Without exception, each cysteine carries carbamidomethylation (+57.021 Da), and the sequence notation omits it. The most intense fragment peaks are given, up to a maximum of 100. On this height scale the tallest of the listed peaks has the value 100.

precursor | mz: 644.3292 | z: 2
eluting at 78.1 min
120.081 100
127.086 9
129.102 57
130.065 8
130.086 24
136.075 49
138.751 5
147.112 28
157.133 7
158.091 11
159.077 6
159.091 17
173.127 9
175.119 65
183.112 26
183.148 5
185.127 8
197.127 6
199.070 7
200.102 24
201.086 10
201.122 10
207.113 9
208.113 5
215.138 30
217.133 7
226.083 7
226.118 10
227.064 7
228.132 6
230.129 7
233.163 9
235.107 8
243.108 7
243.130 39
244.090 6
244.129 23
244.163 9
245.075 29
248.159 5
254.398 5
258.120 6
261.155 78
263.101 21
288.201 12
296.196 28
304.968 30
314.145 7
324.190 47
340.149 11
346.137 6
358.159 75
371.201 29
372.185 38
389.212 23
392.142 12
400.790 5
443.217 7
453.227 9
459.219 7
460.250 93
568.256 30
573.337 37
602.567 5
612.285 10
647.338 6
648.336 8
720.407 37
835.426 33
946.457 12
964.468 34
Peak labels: 120.081 = Imm-F, 129.102 = y1-H2O, 130.086 = y1-NH3, 147.112 = y1, 157.133 = IA-CO internal, 183.112 = a2, 185.127 = IA internal, 200.102 = AQ internal, 215.138 = IE-CO internal, 227.064 = ED-H2O internal, 235.107 = DF-CO internal, 243.108 = QN internal, 243.130 = IE internal, 244.129 = y2-NH3, 245.075 = ED internal, 261.155 = y2, 263.101 = DF internal, 296.196 = a3, 314.145 = AQN internal, 324.190 = b3, 340.149 = IED-H2O internal, 358.159 = IED internal, 371.201 = y3-H2O, 372.185 = y3-NH3, 389.212 = y3, 392.142 = EDF internal, 443.217 = y4-NH3, 453.227 = b4, 460.250 = y4, 568.256 = b5, 573.337 = y5, 720.407 = y6, 835.426 = y7, 946.457 = y8-H2O, 964.468 = y8
Sequence: (-17.03)-QVIEDFIAQNK - 99%
PTMs: cyclisation to pyroglutamate on the N-terminus | Molecular formula: C58H90N14O19 | Calculated mass: 1286.6507 Da | Explained intensity: 73% | Bonds covered: 8 of 10 | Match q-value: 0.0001 | Source protein: DnaJ homolog subfamily C member 16 (Dnajc16, Q80TN4) | Position in protein: 346-356 | Species: Mus musculus | Observed mass: 1286.644 Da

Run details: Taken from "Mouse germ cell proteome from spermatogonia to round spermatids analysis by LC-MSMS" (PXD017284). The sample comes from Mus musculus. The sample: material: male germ cells; fraction: fraction 2. The proteins were cleaved with trypsin. Tandem mass spectra were obtained on Q Exactive HF by means of HCD fragmentation.